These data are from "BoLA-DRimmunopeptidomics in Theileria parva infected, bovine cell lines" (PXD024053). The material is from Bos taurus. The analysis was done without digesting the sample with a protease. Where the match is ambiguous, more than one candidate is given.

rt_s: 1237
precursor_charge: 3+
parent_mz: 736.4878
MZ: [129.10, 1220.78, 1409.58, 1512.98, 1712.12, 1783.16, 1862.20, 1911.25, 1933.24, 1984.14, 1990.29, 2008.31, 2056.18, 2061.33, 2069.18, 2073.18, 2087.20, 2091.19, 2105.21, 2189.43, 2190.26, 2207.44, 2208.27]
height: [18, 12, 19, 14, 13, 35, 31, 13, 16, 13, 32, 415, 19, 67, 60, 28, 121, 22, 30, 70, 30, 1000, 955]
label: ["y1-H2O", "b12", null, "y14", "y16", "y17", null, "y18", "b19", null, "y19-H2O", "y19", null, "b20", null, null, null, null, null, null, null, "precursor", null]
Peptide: AKPKAAKPKATKAKKAVSKKK, 0.90
Formula: C100H187N31O24
Mass error: +2.3 ppm
Intensity explained: 54%
Cleavages seen: 8 of 20
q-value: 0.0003
Protein: Histone H1.3 (H1-3, A7MAZ5)
Residues: 201-221
Protein's organism: Bos taurus
Neutral mass: 2206.442 Da